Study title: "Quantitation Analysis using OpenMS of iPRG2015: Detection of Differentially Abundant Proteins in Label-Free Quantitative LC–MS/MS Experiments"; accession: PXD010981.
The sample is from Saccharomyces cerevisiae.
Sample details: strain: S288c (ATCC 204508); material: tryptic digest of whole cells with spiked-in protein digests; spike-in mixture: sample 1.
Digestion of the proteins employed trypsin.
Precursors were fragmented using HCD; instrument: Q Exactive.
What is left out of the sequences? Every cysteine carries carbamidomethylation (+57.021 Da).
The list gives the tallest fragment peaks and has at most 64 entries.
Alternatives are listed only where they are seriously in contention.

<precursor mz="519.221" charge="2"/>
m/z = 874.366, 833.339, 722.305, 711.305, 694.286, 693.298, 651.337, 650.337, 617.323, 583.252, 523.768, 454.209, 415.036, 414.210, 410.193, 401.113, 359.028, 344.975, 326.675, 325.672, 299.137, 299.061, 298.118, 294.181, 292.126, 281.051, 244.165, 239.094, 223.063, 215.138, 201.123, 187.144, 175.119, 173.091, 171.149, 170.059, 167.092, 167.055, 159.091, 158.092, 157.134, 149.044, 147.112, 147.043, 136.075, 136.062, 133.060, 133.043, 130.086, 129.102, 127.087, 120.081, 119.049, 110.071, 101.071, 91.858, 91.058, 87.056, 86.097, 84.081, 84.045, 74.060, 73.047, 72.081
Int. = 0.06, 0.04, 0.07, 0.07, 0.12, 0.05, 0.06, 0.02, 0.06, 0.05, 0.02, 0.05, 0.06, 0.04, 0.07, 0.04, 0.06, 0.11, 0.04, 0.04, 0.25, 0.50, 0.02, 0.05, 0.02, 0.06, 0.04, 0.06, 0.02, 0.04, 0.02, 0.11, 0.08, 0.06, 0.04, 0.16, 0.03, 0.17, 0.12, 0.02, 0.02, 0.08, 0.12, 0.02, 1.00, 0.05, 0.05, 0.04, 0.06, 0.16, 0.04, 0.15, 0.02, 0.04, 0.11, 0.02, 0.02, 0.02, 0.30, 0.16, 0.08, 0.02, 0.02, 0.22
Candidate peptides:
#1 YYQECFK (confidence 0.99)
Theoretical neutral mass: 1036.4324 Da; Intensity explained: 45%; Cleavages seen: 6 of 6; Protein: Rho-GTPase-activating protein RGD2 (RGD2, P43556); Protein positions: 368-374; Residues whose order the peaks leave open: none
Assignments: 147.112 [y1]; 294.181 [y2]; 454.209 [y3]; 583.252 [y4]; 292.126 [y4^2]; 711.305 [y5]; 874.366 [y6]; 129.102 [y1-H2O]; 130.086 [y1-NH3]; 693.298 [y5-H2O]; 694.286 [y5-NH3]; 299.137 [a2]; 84.045 [imm. E-H2O]; 84.081 [imm. K-NH3]; 101.071 [imm. Q]; 120.081 [imm. F]; 133.043 [imm. C(cam)]; 136.075 [imm. Y]